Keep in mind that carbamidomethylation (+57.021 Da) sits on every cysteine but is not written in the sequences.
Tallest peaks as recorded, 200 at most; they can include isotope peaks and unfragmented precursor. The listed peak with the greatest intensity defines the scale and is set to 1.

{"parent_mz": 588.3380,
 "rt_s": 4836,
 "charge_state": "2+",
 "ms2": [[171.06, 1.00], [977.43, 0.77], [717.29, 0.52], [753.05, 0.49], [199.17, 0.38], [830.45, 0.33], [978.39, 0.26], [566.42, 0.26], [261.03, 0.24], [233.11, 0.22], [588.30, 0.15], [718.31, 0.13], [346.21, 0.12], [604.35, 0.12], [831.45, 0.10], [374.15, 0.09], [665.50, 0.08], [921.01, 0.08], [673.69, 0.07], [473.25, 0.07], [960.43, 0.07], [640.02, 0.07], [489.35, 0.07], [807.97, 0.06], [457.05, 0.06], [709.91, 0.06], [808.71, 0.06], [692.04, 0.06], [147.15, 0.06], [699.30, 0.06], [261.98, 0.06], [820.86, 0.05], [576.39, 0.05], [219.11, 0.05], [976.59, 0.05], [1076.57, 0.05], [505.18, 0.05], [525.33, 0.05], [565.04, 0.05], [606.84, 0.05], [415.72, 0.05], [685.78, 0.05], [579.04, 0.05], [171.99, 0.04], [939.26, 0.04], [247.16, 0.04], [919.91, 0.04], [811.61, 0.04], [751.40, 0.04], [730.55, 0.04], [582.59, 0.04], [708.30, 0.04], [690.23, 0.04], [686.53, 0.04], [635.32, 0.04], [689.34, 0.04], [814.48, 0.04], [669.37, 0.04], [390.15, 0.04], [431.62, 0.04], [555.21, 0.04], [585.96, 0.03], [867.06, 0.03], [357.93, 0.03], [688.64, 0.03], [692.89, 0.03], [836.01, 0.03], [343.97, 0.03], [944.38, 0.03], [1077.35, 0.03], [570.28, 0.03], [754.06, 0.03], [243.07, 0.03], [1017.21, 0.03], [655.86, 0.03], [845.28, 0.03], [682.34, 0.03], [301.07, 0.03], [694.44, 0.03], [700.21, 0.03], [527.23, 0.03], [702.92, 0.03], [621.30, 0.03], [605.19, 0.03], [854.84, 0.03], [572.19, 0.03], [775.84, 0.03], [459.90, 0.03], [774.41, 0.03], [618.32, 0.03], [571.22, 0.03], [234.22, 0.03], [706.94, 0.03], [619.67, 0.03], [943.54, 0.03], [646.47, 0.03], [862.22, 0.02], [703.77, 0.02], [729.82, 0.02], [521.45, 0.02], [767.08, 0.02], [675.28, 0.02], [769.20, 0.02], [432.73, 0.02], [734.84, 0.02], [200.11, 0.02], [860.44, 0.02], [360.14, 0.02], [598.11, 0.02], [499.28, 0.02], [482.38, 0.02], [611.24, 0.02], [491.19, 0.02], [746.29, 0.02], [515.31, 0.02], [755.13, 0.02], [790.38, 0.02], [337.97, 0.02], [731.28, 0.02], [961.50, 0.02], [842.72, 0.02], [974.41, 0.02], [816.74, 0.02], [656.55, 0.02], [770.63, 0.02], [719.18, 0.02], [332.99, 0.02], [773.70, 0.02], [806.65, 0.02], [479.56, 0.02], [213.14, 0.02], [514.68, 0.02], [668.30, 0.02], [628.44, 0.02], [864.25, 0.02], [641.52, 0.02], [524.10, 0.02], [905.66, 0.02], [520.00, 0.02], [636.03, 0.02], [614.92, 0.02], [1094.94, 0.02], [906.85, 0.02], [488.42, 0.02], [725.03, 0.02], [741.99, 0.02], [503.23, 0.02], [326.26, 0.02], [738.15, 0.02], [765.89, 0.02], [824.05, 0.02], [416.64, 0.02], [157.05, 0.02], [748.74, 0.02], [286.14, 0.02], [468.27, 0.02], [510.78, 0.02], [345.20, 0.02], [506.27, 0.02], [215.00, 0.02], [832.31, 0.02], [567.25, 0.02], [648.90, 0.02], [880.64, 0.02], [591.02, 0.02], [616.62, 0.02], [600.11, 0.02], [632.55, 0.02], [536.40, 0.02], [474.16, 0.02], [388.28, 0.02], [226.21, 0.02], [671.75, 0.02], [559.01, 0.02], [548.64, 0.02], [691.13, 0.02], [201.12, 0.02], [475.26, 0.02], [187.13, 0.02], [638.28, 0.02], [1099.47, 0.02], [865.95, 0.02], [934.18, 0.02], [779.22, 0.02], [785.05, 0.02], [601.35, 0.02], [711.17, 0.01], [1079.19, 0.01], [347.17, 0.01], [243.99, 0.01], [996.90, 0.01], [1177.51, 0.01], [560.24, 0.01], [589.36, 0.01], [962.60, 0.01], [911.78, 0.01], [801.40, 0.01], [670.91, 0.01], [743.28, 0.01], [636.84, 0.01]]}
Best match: VVFLEDVLNK
ID confidence: 99%
Mods: none; Formula: C55H90N12O16; Theoretical neutral mass: 1174.6598 Da; Precursor mass error: +1.4 ppm; Cleavages seen: 8 of 9; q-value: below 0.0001; Taxon: Filifactor alocis; Order taken from the database: E5-D6
Annotated peaks:
  171.06 a2
  977.43 y8
  717.29 y6
  199.17 b2
  830.45 y7
  978.39 y8 isotope
  261.03 y2
  718.31 y6 isotope
  346.21 b3
  831.45 y7 isotope
  374.15 y3
  473.25 y4
  960.43 y8-NH3
  147.15 y1
  699.30 y6-H2O
  1076.57 y9
  243.07 y2-H2O
  961.50 y8-NH3 isotope
  474.16 y4 isotope

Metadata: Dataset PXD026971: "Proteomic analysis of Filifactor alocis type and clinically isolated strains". The origin of the sample is Filifactor alocis. The digestion used trypsin. Precursors were fragmented using HCD; instrument: Orbitrap Fusion. Fragment tolerance: 0.5 m/z.